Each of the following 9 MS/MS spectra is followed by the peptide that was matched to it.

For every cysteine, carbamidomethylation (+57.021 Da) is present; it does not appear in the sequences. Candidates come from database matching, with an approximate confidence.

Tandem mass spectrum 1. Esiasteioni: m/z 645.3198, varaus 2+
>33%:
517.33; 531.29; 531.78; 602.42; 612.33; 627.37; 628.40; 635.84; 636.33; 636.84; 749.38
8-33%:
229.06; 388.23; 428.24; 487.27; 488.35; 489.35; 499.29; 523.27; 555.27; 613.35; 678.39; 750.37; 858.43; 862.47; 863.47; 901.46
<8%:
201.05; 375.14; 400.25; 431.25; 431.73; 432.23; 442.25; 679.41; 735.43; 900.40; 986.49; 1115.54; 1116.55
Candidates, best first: {"VEAQIHGGGHER": "99%"}
Cleavages seen: 7 of 11; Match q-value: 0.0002; Order not shown by the fragments: V1-E2, A3-Q4, G8-H10
Fragment ions:
ion	m/z
y5	555.27
y6	612.33
y7	749.38
y7++	375.14
y8	862.47
y8++	431.73
y10++	531.29
b2	229.06
b4	428.24
b6	678.39
b7	735.43
b10	986.49
b11	1115.54
b5-H2O	523.27
a2	201.05
a4	400.25
precursor-H2O++	636.33
y6 M+1	613.35
b6 M+1	679.41
y7 M+1	750.37
y8 M+1	863.47
b11 M+1	1116.55

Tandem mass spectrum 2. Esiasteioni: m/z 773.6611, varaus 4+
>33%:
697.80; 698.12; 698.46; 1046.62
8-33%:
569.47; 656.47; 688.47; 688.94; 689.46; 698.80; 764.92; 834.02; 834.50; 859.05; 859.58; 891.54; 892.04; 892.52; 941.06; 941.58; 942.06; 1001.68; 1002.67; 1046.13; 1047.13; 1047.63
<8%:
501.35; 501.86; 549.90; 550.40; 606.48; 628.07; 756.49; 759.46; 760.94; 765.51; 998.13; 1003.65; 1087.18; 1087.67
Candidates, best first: {"KLVDLPSFTPIVDQYGNAIVKIDDSDTK": "90%"}
Cleavages seen: 7 of 27; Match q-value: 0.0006; Order not shown by the fragments: K1-L5, P6-T9, Q14-Y15, G16-K28
Fragment ions:
ion	m/z
y13++	688.47
y15++	834.02
y16++	891.54
y17++	941.06
y19++	1046.13
y19+++	698.12
b5	569.47
b9	1001.68
b9++	501.35
b10++	549.90
b11++	606.48
b15++	859.05
y14-H2O++	760.94
y20-H2O++	1087.67
b9 M+1	1002.67

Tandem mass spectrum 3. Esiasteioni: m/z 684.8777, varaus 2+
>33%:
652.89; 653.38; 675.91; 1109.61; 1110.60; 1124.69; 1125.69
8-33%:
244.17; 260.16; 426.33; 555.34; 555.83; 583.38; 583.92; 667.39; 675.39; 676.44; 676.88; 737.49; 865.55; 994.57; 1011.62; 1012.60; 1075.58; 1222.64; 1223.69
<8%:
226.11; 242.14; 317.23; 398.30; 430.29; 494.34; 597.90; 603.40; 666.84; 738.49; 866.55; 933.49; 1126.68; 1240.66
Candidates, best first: {"PLREQIQEDLK": "99%"}
Cleavages seen: 5 of 10; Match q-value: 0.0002; Order not shown by the fragments: P1-I6
Fragment ions:
ion	m/z
y2	260.16
b6	737.49
b7	865.55
b8	994.57
b9	1109.61
b9++	555.34
b10	1222.64
y2-H2O	242.14
precursor-H2O++	675.91
b6 M+1	738.49
b7 M+1	866.55
b9 M+1	1110.60
b10 M+1	1223.69

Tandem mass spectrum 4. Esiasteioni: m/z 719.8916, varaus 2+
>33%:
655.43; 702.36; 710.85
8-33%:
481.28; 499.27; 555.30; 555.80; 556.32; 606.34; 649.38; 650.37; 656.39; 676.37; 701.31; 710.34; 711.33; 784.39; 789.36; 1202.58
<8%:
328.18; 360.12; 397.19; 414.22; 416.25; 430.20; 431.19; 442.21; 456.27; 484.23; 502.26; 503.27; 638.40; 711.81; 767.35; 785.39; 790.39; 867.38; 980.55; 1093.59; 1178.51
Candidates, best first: {"AAADLLNDPQVRR": "90%"}
Cleavages seen: 5 of 12; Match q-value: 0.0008; Order not shown by the fragments: A1-D4, N7-D8, P9-Q10, V11-R13
Fragment ions:
ion	m/z
y3	430.20
y5	655.43
y8++	499.27
y9++	555.80
b5	442.21
b6	555.30
b8	784.39
y5-NH3	638.40
y7-NH3	867.38
y8-NH3	980.55
y9-NH3	1093.59
b8-NH3	767.35
a5	414.22
precursor-H2O++	710.85
y5 M+1	656.39
b8 M+1	785.39

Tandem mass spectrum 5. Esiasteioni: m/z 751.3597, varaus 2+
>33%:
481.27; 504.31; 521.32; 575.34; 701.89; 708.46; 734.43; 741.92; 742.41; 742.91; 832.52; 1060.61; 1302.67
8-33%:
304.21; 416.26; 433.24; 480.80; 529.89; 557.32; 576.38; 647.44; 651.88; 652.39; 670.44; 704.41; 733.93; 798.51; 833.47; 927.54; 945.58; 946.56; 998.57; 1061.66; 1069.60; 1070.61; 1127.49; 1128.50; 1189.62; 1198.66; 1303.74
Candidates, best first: {"AQLEDLQEAAEER": "99%"}
Cleavages seen: 10 of 12; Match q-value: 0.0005; Order not shown by the fragments: A1-Q2, E12-R13
Fragment ions:
ion	m/z
y2	304.21
y3	433.24
y4	504.31
y5	575.34
y6	704.41
y7	832.52
y8	945.58
y9	1060.61
y10	1189.62
y11	1302.67
y11++	651.88
b5	557.32
b6	670.44
b7	798.51
b8	927.54
b9	998.57
b10	1069.60
b11	1198.66
y3-NH3	416.26
b6-H2O	652.39
precursor-H2O++	742.41
y5 M+1	576.38
y7 M+1	833.47
y8 M+1	946.56
y9 M+1	1061.66
b10 M+1	1070.61
y11 M+1	1303.74

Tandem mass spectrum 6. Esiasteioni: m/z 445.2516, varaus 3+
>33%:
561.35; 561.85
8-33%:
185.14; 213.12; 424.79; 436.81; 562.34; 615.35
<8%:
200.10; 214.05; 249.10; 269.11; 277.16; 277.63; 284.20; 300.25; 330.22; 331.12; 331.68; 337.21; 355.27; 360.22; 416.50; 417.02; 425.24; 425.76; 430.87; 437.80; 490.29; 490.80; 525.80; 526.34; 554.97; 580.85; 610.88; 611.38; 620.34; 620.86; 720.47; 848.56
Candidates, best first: {"IVAAMPASPHIAR": "99%"}
Cleavages seen: 5 of 12; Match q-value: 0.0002; Order not shown by the fragments: P6-R13
Fragment ions:
ion	m/z
y8	848.56
y8++	424.79
y9++	490.29
y10++	525.80
y11++	561.35
y12++	610.88
b2	213.12
b3	284.20
b4	355.27
a2	185.14

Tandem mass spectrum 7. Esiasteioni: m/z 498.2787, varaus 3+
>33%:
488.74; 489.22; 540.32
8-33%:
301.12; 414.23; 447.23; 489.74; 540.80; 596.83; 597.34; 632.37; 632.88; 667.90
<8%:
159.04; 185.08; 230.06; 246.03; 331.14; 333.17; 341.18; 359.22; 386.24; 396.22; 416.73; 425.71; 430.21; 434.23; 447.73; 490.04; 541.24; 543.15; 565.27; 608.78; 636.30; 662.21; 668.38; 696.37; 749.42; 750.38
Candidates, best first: {"TGAAISVPVGHGTLGR": "90%"}
Cleavages seen: 5 of 15; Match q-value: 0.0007; Order not shown by the fragments: T1-G2, S6-V7, P8-R16
Fragment ions:
ion	m/z
y9++	447.23
y11++	540.32
y12++	596.83
y13++	632.37
y14++	667.90
b2	159.04
b3	230.06
b4	301.12
b5	414.23
b5-H2O	396.22
a5	386.24

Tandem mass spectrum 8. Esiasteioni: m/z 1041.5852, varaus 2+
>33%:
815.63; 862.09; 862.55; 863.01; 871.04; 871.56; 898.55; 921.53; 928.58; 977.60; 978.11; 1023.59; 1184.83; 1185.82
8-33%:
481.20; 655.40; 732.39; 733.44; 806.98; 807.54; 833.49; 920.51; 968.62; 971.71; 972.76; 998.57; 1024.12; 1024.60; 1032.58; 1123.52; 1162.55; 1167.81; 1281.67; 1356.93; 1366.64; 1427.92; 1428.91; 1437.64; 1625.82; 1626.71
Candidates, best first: {"ILDQGQAGDNVGVLLRGTKK": "90%"}
Cleavages seen: 9 of 19; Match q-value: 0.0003; Order not shown by the fragments: G5-Q6, G8-D9, N10-V11, G12-V13, L14-K19
Fragment ions:
ion	m/z
y7	815.63
y9	971.71
y11	1184.83
y13	1356.93
y14	1427.92
y16++	806.98
y17++	871.04
y18++	928.58
b6	655.40
b9	898.55
b19++	968.62
y11-NH3	1167.81
precursor-H2O++	1032.58
y9 M+1	972.76
y11 M+1	1185.82
y14 M+1	1428.91

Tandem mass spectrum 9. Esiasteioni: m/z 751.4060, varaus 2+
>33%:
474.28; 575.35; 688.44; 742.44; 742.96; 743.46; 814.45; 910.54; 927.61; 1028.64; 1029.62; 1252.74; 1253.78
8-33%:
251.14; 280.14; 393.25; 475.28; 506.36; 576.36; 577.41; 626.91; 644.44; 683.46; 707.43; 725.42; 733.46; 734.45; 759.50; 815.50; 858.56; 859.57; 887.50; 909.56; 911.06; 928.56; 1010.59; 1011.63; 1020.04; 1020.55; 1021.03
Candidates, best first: {"AAAESTLVAITPAMR": "90%"}
Cleavages seen: 5 of 14; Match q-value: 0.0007; Order not shown by the fragments: A1-L7, P12-R15
Fragment ions:
ion	m/z
y4	474.28
y5	575.35
y6	688.44
y7	759.50
y8	858.56
b7	644.44
b9	814.45
b10	927.61
b11	1028.64
b8-H2O	725.42
b10-H2O	909.56
b11-H2O	1010.59
precursor-H2O++	742.44
y4 M+1	475.28
y5 M+1	576.36
b9 M+1	815.50
y8 M+1	859.57
b10 M+1	928.56
b11-H2O M+1	1011.63
b11 M+1	1029.62

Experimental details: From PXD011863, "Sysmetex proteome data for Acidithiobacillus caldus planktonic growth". The sample under study is from Acidithiobacillus caldus. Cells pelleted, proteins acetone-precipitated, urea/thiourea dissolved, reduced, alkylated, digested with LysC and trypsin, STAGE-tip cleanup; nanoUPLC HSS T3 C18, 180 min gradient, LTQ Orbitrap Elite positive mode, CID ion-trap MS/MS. The digestion used trypsin. The instrument used was LTQ Orbitrap Elite. The fragment scans are low resolution (about ±0.5 m/z).